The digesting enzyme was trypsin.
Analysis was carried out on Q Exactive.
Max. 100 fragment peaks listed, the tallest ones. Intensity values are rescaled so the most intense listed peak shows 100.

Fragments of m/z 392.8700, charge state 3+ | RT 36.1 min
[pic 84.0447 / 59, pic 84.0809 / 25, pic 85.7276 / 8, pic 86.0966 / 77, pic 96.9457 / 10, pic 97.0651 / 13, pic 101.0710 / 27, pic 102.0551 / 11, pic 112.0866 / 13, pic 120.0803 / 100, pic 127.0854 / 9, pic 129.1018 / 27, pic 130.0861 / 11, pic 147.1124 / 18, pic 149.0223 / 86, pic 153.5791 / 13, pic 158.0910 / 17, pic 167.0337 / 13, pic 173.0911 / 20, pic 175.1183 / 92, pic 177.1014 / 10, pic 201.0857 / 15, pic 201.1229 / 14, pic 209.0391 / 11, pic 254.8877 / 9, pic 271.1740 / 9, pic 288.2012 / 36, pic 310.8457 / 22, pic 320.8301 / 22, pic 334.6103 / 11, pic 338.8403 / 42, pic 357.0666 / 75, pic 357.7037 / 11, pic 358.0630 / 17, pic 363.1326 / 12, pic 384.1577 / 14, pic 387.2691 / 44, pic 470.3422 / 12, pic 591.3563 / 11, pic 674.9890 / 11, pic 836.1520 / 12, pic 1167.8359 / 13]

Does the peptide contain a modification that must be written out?
No reportable modification.

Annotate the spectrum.
y1 = 175.1183, y2 = 288.2012, y3 = 387.2691, y5 = 591.3563, b2 = 201.0857, y1-17 = 158.0910, y2-17 = 271.1740, a2 = 173.0911, imm. E-18 = 84.0447, imm. L/I = 86.0966, imm. Q = 101.0710, imm. E = 102.0551, imm. R-17 = 112.0866, imm. F = 120.0803

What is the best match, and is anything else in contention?
AEQEQGFVIR (99%)